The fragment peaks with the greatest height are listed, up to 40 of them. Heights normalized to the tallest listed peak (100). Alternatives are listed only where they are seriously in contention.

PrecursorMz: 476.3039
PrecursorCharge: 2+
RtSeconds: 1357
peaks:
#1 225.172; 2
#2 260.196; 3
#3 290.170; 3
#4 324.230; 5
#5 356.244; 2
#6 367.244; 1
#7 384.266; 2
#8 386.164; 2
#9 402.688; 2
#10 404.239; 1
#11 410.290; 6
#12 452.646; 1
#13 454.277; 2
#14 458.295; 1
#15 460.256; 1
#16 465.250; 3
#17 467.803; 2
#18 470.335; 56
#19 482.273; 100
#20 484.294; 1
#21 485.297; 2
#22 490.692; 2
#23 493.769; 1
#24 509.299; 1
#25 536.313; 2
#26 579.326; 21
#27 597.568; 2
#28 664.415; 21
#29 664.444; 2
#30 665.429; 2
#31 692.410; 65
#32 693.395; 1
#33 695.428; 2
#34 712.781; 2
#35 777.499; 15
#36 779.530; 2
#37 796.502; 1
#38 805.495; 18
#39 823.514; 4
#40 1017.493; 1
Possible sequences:
1) RLPDPLLK - secure, 99%
PTMs: none
Calculated mass: 950.5913 Da
Share of listed intensity explained: 86%
Protein match: Lysosomal acid lipase/cholesteryl ester hydrolase (Lipa, Q9Z0M5)
Residues: 216-223
Protein's organism: Mus musculus
Measured neutral mass: 950.593 Da
Fragment annotation: y2 260.196, y4 470.335, b3 367.244, b4 482.273, b5 579.326, b5²⁺ 290.170, b6 692.410, b7 805.495, b4-NH3 465.250, a4 454.277, a6 664.415, a7 777.499, int. PLL 324.230, int. PDPLL 536.313

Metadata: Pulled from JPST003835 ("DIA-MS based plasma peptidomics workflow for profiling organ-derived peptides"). The sample derives from Mus musculus. The sample: material: liver; extract: endogenous peptide extract. Was there a digestion step? No, the peptides were measured without protease treatment. Acquired on timsTOF HT.